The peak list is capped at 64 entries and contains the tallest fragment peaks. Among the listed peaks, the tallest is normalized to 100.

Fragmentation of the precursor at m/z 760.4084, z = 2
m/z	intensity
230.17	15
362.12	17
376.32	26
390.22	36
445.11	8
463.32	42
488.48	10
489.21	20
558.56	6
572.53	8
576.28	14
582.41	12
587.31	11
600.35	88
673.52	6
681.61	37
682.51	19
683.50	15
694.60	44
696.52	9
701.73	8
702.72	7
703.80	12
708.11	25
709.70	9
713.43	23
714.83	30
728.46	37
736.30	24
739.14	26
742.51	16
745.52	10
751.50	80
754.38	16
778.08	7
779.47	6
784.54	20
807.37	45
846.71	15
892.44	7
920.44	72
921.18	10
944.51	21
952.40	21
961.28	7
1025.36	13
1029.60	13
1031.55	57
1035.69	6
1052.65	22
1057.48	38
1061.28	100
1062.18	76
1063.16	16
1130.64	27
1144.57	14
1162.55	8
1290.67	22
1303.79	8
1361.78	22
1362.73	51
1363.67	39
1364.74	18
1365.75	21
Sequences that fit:
#1 [+229.1629]-C[+57.0215]VSC[+57.0215]AIHSK[+229.1629] (confidence 0.99)
Elemental formula: C58[13C]8H112N16[15N]2O18S2
Precursor error: -2.0 ppm
Share of listed intensity explained: 44%
Specificity: one end was not made by the enzyme
Order not fixed by the main ion series: none
Matched peaks: 376.32 = y1; 463.32 = y2; 600.35 = y3; 713.43 = y4; 784.54 = y5; 944.51 = y6; 1031.55 = y7; 1130.64 = y8; 390.22 = b1; 489.21 = b2; 576.28 = b3; 736.30 = b4; 807.37 = b5; 920.44 = b6; 1057.48 = b7; 1144.57 = b8; 582.41 = y3-18; 696.52 = y4-17; 362.12 = a1; 779.47 = a5; 892.44 = a6; 751.50 = precursor-18^2+

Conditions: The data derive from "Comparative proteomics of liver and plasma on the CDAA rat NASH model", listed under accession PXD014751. Source organism: Rattus norvegicus. The enzyme used for digestion was trypsin. The spectra come from Orbitrap Fusion Lumos, and fragmentation was by CID. Fragments were measured at unit resolution, so match them within 0.5 m/z.